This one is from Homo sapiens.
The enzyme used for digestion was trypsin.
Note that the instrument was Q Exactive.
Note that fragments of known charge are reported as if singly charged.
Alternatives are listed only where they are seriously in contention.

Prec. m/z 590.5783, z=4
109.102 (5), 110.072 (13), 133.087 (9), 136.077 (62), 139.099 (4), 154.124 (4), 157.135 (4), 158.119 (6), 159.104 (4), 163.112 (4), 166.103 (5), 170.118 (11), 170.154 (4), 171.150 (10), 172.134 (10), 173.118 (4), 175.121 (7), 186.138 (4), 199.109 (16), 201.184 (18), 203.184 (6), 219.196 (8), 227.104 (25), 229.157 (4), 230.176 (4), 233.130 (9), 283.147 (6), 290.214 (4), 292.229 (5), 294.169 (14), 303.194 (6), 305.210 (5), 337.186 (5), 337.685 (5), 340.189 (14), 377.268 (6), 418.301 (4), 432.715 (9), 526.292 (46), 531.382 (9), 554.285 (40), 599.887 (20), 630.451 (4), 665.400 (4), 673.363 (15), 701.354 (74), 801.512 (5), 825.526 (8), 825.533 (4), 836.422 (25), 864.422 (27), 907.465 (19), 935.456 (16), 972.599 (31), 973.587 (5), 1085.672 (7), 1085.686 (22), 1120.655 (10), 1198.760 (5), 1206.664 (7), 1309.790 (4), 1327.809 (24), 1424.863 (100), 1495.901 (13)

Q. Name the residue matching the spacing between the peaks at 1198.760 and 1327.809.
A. A gap of 129.049 fits glutamate (E), residue mass 129.043.

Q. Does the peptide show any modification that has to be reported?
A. Yes, an iTRAQ 8-plex tag on K15.

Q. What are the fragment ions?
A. [(110.072, "imm(H)"), (136.077, "imm(Y)"), (175.121, "y1"), (199.109, "int PE-CO"), (227.104, "int PE"), (294.169, "b2"), (340.189, "int PEL"), (432.715, "b6++"), (526.292, "a4"), (554.285, "b4"), (599.887, "y7++"), (673.363, "a5"), (701.354, "b5"), (825.526, "y4"), (836.422, "a6"), (864.422, "b6"), (907.465, "a7"), (935.456, "b7"), (972.599, "y5"), (1085.672, "y6"), (1198.760, "y7"), (1309.790, "y8-H2O"), (1327.809, "y8"), (1424.863, "y9"), (1495.901, "y10")]

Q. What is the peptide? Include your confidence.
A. RHPYFYAPELLFFAK[iTRAQ8plex]R
Chance of being right: 99%
Next best: none close

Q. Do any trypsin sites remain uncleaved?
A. Yes, 2; the enzyme did not cut after R1 and K15.

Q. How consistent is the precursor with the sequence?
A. The deviation from the calculated m/z of 590.5809 is -4.4 ppm.